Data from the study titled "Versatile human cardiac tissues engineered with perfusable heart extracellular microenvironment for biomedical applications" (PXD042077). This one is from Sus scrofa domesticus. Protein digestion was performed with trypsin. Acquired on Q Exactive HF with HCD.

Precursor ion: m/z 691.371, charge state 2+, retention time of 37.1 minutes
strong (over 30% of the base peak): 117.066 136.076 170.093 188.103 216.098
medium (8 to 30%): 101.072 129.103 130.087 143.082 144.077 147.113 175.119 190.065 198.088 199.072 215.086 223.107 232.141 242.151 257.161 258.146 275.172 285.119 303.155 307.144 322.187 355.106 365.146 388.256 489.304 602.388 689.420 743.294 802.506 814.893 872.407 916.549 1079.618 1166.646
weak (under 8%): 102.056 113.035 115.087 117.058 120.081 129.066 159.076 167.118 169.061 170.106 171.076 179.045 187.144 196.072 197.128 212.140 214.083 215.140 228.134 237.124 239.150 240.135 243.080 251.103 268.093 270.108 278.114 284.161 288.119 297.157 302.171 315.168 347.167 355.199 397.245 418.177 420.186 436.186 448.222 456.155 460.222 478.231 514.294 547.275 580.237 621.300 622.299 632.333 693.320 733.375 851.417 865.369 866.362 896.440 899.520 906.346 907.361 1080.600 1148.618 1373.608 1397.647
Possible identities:
1. (+57.02)-SASYNLSLTLQK | favoured, 65%
2. something else | outside chance, 35%
Precursor neutral mass: 1380.727 Da
Peak labels: y1 at 147.113, y2 at 275.172, y3 at 388.256, y4 at 489.304, y5 at 602.388, y6 at 689.420, y7 at 802.506, y8 at 916.549, y9 at 1079.618, y10 at 1166.646, b2 at 216.098, b5 at 580.237, b6 at 693.320, y1-H2O at 129.103, y1-NH3 at 130.087, y2-H2O at 257.161, y2-NH3 at 258.146, y8-NH3 at 899.520, b2-H2O at 198.088, b3-H2O at 285.119, a1 at 117.066, a2 at 188.103, int AS at 159.076, int LT-CO at 187.144, int LT-H2O at 197.128, int LT at 215.140, int SY-CO at 223.107, int NL at 228.134, int LQ at 242.151, int SY at 251.103, int YN at 278.114, int SLT-H2O at 284.161, int NLS-H2O at 297.157, int SLT at 302.171, int NLS at 315.168, int SYN at 365.146, int ASYN at 436.186, int SYNL at 478.231, imm. Q at 101.072, imm. Y at 136.076